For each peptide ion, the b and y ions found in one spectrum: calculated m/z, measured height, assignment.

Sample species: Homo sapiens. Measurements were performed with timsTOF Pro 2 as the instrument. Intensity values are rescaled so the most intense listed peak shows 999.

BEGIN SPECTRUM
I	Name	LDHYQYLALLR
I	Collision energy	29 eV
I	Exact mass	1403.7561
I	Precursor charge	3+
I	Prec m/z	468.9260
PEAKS
288.203 [612] [y2]
366.177 [999] [b3]
401.287 [647] [y3]
472.324 [283] [y4]
585.408 [797] [y5]
657.299 [866] [b5]
748.472 [826] [y6]
820.362 [728] [b6]
END SPECTRUM

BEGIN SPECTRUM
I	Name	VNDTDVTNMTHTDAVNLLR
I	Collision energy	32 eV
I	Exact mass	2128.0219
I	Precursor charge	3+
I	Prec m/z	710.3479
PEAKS
329.146 [640] [b3]
515.330 [941] [y4]
519.788 [999] [y9++]
545.220 [602] [b5]
644.289 [794] [b6]
692.854 [807] [y12++]
745.336 [768] [b7]
792.912 [960] [y14++]
800.462 [551] [y7]
859.379 [544] [b8]
900.949 [986] [y16++]
958.463 [845] [y17++]
1015.484 [916] [y18++]
END SPECTRUM

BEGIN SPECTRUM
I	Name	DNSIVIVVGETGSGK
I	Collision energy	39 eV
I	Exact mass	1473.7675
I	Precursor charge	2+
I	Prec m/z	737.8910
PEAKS
230.077 [404] [b2]
317.109 [497] [b3]
430.193 [843] [b4]
449.235 [999] [y5]
529.262 [682] [b5]
578.278 [551] [y6]
635.299 [755] [y7]
642.346 [580] [b6]
734.368 [999] [y8]
741.414 [443] [b7]
833.436 [668] [y9]
946.520 [595] [y10]
1045.589 [726] [y11]
1158.673 [570] [y12]
END SPECTRUM

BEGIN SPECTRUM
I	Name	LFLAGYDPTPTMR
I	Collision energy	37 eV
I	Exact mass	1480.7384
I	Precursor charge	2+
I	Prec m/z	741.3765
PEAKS
261.160 [999] [b2]
306.159 [270] [y2]
374.244 [533] [b3]
407.207 [464] [y3]
445.281 [260] [b4]
502.302 [290] [b5]
504.260 [446] [y4]
605.308 [206] [y5]
665.366 [423] [b6]
702.360 [759] [y6]
780.393 [372] [b7]
817.387 [739] [y7]
978.493 [199] [b9]
980.451 [194] [y8]
1037.472 [186] [y9]
1108.509 [273] [y10]
1221.593 [403] [y11]
END SPECTRUM

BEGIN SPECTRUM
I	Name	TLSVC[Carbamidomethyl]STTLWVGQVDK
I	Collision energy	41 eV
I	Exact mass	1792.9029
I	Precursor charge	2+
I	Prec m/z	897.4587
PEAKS
489.267 [775] [y4]
546.288 [679] [y5]
645.357 [999] [y6]
831.436 [662] [y7]
1233.647 [449] [y11]
1393.678 [251] [y12]
END SPECTRUM

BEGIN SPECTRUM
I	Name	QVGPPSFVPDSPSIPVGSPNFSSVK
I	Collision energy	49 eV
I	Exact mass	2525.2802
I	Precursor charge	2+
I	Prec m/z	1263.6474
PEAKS
713.362 [999] [b7]
778.409 [707] [y7]
812.430 [438] [b8]
922.463 [314] [y9]
1118.584 [550] [y11]
END SPECTRUM

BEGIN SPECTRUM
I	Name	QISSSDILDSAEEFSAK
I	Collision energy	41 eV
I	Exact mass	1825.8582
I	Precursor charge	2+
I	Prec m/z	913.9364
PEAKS
305.182 [522] [y3]
329.182 [999] [b3]
452.250 [744] [y4]
618.273 [666] [b6]
710.336 [659] [y6]
731.357 [771] [b7]
781.373 [561] [y7]
844.441 [783] [b8]
868.405 [340] [y8]
983.432 [744] [y9]
1096.516 [536] [y10]
1585.723 [490] [y15]
END SPECTRUM